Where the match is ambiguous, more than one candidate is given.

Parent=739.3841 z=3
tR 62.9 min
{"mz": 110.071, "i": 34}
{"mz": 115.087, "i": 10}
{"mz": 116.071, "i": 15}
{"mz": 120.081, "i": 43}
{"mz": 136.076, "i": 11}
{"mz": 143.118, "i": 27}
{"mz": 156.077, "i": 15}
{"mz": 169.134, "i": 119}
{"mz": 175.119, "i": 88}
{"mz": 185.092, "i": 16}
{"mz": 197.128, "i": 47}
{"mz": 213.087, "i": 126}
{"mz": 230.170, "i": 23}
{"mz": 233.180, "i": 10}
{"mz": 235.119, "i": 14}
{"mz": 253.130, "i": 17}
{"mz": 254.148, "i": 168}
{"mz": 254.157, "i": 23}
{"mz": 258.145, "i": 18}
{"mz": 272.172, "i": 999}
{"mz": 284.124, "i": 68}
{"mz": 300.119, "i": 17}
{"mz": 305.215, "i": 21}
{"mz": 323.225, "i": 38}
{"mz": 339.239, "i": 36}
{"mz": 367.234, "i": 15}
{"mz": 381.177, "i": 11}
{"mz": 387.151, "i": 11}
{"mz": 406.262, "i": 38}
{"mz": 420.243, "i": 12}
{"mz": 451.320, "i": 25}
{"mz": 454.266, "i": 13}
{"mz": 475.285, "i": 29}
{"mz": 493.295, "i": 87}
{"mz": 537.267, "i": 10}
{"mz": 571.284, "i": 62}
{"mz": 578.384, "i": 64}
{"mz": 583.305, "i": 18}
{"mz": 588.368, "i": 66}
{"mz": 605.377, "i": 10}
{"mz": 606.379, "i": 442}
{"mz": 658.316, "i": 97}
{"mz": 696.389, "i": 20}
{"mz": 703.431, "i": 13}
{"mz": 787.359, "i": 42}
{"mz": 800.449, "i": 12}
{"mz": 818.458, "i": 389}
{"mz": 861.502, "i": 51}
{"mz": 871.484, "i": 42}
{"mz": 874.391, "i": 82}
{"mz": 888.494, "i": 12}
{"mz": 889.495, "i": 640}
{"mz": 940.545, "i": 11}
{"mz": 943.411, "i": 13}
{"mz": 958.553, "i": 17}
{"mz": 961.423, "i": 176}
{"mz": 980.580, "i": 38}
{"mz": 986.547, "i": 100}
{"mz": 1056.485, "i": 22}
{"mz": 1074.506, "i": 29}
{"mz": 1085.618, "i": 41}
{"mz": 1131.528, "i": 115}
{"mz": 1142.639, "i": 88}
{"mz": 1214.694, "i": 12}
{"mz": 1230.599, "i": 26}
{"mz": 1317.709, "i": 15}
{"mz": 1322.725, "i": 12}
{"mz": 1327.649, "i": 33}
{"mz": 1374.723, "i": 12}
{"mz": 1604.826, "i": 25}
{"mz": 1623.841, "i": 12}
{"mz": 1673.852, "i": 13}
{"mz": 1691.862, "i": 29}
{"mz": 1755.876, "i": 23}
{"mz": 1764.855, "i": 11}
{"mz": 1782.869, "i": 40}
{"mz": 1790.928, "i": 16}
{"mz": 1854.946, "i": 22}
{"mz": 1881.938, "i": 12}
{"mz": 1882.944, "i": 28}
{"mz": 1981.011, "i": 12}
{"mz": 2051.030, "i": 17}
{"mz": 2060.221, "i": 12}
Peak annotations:
175.12 → y1
272.17 → y2
571.28 → y5
658.32 → y6
787.36 → y7
874.39 → y8
961.42 → y9
1074.51 → y10
1131.53 → y11
1230.60 → y12
1327.65 → y13
406.26 → b1
493.30 → b2
606.38 → b3
703.43 → b4
818.46 → b5
889.50 → b6
986.55 → b7
1085.62 → b8
1142.64 → b9
943.41 → y9-18
475.29 → b2-18
588.37 → b3-18
800.45 → b5-18
871.48 → b6-18
578.38 → a3
861.50 → a6
958.55 → a7
169.13 → internal PV-28
185.09 → internal SP
197.13 → internal PV
213.09 → internal PD
254.15 → internal PVG
258.15 → internal GIS
284.12 → internal PDA
300.12 → internal PSD
367.23 → internal PVGI
381.18 → internal PDAP
387.15 → internal SPSD
454.27 → internal PVGIS
537.27 → internal PDAPVG
305.22 → cleaved tag
Rank 1: [TMTpro]-TSLPDAPVGISSESPSDPR
Conf.: almost certain
Competing matches: none close
PTMs: a TMTpro tag on the N-terminus
Chemical formula: C88[13C]7H155N23[15N]2O35
Explained intensity: 85%
Cleavages seen: 16 of 18
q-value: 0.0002
Neutral mass: 2215.130 Da

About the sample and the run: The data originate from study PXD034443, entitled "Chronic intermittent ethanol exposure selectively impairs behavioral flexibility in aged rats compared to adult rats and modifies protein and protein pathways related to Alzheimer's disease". The sample was prepared from Rattus norvegicus. Conditions of this sample: material: hippocampus; time: young adult (8 weeks old at start); tmt mix: ethanol gavage and water gavage rats; fraction: 16. Peptides were generated by digestion with trypsin. These spectra were measured on Q Exactive HF.